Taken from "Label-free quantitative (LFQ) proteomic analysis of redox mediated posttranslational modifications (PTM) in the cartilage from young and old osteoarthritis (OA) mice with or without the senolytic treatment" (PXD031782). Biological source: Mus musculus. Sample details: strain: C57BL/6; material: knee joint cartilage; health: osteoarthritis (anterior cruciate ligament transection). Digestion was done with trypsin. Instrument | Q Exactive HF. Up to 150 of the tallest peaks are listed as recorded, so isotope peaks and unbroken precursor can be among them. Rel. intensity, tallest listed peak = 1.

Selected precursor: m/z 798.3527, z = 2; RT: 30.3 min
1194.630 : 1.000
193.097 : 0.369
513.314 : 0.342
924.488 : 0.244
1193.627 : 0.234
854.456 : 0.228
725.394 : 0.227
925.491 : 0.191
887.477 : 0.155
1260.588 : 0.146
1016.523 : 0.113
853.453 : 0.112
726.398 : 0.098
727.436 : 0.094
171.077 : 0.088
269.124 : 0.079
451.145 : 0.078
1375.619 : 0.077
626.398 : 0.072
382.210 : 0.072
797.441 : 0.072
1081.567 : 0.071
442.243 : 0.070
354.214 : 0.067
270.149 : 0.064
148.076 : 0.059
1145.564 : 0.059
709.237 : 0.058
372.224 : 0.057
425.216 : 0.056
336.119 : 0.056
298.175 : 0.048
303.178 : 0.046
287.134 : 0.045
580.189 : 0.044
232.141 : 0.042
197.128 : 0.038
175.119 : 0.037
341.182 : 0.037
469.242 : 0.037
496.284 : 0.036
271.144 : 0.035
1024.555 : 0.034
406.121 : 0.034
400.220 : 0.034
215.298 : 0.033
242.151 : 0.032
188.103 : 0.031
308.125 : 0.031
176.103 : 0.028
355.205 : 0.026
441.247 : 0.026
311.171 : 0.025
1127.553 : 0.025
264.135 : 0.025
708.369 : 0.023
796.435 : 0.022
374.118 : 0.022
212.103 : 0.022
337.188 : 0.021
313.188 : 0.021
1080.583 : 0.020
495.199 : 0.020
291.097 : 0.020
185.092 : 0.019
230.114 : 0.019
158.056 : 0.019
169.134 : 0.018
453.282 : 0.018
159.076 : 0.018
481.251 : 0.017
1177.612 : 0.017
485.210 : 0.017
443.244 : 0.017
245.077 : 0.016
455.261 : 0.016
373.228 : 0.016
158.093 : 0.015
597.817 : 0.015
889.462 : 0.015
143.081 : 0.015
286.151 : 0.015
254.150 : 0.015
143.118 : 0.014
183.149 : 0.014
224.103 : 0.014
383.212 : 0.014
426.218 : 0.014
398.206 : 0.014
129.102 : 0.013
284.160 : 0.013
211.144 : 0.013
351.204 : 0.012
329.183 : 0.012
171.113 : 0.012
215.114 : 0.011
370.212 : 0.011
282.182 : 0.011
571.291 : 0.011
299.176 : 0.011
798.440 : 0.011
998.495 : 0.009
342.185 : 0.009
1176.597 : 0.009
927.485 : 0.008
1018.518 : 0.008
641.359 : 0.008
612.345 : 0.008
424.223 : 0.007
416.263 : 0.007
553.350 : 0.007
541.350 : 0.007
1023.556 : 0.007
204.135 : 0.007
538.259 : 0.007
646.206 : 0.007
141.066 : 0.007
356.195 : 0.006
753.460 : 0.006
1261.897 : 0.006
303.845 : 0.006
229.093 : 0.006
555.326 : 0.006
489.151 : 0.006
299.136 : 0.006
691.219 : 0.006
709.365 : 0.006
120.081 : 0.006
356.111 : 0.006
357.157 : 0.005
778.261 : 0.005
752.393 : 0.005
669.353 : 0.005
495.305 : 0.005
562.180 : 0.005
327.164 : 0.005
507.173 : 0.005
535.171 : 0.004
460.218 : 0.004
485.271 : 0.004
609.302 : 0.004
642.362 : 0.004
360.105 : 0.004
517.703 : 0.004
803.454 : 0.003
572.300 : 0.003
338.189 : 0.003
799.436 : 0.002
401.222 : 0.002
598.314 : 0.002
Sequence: [Carbamidomethyl]-YDDEEC[Carbamidomethyl]TLPIAGR
Match confidence: strong
Alternatives: none in contention
PTMs: carbamidomethylation on the N-terminus and carbamidomethylation on C6
Elemental formula: C66H102N18O26S
Theoretical neutral mass: 1594.6933 Da
Cleavages seen: 11 of 12
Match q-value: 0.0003
Species: Mus musculus
Measured neutral mass: 1594.691 Da
Annotated peaks:
- y1-NH3, 158.093
- y1, 175.119
- a1, 193.097
- y2-NH3, 215.114
- y2, 232.141
- int. IAG, 242.151
- int. PIA, 282.182
- y3-NH3, 286.151
- y3, 303.178
- a2, 308.125
- b2, 336.119
- int. DEE-H2O, 356.111
- int. DDE, 360.105
- int. DEE, 374.118
- y4, 416.263
- b3, 451.145
- y5-NH3, 496.284
- y5, 513.314
- b4-H2O, 562.180
- b4, 580.189
- y6, 626.398
- b5-H2O, 691.219
- b5, 709.237
- y8, 887.477
- y9, 1016.523
- y10-H2O, 1127.553
- y10, 1145.564
- y11, 1260.588
- y12, 1375.619